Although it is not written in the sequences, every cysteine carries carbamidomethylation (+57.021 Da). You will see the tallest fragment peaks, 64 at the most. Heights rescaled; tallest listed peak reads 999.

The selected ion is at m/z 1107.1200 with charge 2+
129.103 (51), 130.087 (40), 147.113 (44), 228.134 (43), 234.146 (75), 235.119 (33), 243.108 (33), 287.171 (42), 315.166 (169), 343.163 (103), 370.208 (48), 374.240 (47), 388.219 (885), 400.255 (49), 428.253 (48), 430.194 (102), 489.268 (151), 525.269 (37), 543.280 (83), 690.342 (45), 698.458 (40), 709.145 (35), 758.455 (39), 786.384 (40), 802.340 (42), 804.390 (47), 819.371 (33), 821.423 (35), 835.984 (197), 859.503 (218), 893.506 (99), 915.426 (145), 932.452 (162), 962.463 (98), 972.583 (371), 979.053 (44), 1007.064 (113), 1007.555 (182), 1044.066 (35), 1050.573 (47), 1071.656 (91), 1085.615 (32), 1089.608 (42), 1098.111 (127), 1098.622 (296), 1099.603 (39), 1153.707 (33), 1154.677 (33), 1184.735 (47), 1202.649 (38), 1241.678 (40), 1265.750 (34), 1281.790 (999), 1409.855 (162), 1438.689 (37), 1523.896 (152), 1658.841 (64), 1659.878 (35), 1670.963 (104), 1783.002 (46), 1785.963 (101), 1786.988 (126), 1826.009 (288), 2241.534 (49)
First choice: LSGGIDFNQPLVITRITPGSK
Estimated confidence: 0.99
Mods: none; Formula: C99H165N27O30; Mass error: +1.8 ppm; Explained intensity: 81%; Cleavages seen: 17 of 20; Species: Homo sapiens; Neutral mass: 2212.225 Da; Order not fixed by the main ion series: R15-I16, P18-G19
Explained peaks:
* 147.113 = y1
* 234.146 = y2
* 388.219 = y4
* 489.268 = y5
* 758.455 = y7
* 859.503 = y8
* 972.583 = y9
* 1071.656 = y10
* 1184.735 = y11
* 1281.790 = y12
* 1409.855 = y13
* 1523.896 = y14
* 1670.963 = y15
* 835.984 = y15^2
* 1785.963 = y16
* 893.506 = y16^2
* 1007.064 = y19^2
* 1050.573 = y20^2
* 315.166 = b4
* 428.253 = b5
* 543.280 = b6
* 690.342 = b7
* 804.390 = b8
* 932.452 = b9
* 1826.009 = b17
* 129.103 = y1-H2O
* 130.087 = y1-NH3
* 370.208 = y4-H2O
* 525.269 = b6-H2O
* 786.384 = b8-H2O
* 915.426 = b9-NH3
* 287.171 = a4
* 400.255 = a5
* 1098.111 = prec-H2O^2
* 1098.622 = prec-NH3^2
* 228.134 = int(GGI)
* 243.108 = int(NQ)
* 343.163 = int(GGID)

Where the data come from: Organism(s): Homo sapiens. The peptides come from proteins digested with trypsin. For these spectra the fragmentation method was HCD.